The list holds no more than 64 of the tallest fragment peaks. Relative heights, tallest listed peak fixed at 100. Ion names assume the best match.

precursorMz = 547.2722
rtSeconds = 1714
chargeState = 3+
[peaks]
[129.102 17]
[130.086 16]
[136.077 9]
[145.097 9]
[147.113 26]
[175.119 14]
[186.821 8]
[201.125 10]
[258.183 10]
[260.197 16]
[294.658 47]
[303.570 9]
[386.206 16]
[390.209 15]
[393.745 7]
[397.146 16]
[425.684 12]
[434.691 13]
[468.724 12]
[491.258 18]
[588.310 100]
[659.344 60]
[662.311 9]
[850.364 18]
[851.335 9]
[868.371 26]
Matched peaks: y1 (175.119) | y4 (390.209) | y5 (491.258) | y6 (588.310) | y6++ (294.658) | y7 (659.344) | b7 (868.371) | b7++ (434.691) | b7-H2O (850.364) | b7-NH3 (851.335) | b7-H2O++ (425.684)
Peptide: NNIHC(+71.04)NTIAPTAGSR
Conf.: good
Error: +3.1 ppm | Explained intensity: 64% | Bonds covered: 6 of 14

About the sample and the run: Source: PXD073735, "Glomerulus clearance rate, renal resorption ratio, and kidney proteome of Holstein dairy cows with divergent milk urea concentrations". Sample from Bos taurus. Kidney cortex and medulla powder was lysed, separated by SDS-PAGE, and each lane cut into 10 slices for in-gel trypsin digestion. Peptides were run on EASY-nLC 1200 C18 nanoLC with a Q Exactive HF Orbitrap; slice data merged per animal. The sample: strain: German Holstein; material: kidney cortex and medulla; medium: total mixed ration, 15% crude protein. Cleaved with trypsin. Acquisition was done on Q Exactive HF.